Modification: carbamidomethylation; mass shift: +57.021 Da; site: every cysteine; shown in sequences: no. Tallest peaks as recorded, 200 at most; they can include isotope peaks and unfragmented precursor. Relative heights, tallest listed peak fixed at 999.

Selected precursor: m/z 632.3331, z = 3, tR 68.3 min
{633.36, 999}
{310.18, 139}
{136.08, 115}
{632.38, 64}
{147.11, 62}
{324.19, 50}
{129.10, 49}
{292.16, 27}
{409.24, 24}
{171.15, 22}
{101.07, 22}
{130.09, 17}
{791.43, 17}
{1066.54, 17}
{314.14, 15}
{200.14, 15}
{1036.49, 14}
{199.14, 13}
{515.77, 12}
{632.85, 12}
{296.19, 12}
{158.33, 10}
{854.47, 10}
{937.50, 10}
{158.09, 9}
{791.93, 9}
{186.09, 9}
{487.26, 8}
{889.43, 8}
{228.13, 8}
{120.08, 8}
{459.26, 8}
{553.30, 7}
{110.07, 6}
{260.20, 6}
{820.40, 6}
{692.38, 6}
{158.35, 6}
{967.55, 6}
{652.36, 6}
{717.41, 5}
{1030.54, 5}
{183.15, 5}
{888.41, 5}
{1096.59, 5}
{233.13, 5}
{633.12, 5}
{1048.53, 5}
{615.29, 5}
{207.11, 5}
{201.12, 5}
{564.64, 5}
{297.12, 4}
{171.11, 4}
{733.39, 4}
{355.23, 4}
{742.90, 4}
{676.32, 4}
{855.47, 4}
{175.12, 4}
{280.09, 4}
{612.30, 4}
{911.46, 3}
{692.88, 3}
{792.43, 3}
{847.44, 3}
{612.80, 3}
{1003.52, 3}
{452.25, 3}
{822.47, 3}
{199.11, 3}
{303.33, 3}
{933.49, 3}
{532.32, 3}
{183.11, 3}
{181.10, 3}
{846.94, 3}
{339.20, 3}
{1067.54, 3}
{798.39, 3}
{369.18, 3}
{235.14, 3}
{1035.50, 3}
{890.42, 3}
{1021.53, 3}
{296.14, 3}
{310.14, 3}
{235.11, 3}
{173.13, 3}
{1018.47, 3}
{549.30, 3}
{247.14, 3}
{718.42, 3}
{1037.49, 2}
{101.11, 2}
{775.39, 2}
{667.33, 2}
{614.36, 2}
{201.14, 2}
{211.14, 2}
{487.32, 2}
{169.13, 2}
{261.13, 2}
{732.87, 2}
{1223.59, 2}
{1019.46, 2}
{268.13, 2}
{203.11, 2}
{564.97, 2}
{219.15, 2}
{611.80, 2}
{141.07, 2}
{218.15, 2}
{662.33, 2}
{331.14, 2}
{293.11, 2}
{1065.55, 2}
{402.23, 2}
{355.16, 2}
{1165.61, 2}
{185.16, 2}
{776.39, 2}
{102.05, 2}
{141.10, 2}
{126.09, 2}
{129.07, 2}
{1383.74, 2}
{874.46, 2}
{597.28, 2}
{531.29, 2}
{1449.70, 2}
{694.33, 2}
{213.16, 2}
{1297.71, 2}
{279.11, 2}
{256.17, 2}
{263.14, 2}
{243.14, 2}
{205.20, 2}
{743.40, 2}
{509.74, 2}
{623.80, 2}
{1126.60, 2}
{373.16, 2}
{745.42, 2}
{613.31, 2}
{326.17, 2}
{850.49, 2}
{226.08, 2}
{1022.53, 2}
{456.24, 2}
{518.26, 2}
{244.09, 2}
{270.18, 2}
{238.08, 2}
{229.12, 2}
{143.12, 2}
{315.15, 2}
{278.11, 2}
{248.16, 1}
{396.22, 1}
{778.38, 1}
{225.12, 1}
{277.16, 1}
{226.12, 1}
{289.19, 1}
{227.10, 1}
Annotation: imm Q at 101.07 | imm K at 101.11 | imm E at 102.05 | imm H at 110.07 | y1-H2O at 129.10 | y1-NH3 at 130.09 | y1 at 147.11 | a2 at 158.09 | b2 at 186.09 | y2 at 260.20 | b3-H2O at 296.14 | b3-NH3 at 297.12 | b3 at 314.14 | b3 isotope at 315.15 | y4 at 487.32 | y12²⁺ at 692.38 | y12²⁺ isotope at 692.88 | y6 at 717.41 | y6 isotope at 718.42 | y13²⁺ at 742.90 | y13²⁺ isotope at 743.40 | y14²⁺ at 791.43 | y14²⁺ isotope at 791.93 | y14²⁺ 2nd isotope at 792.43 | y15-NH3²⁺ at 846.94 | y15-NH3²⁺ isotope at 847.44 | y7 at 854.47 | y7 isotope at 855.47 | y8 at 967.55 | y9 at 1096.59 | y12 at 1383.74
Peptide: NAQPTSSLEIHTEQVIK
Chance of being right: 0.99
Theoretical neutral mass: 1893.9796 Da | Precursor mass error: -1.1 ppm | Matched intensity: 14% | Measured neutral mass: 1893.977 Da | Residues the ladder does not order: N1-A2, S6-L8, T12-E13, Q14-V15

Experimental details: Digestion of the proteins employed trypsin. For these spectra the fragmentation method was HCD.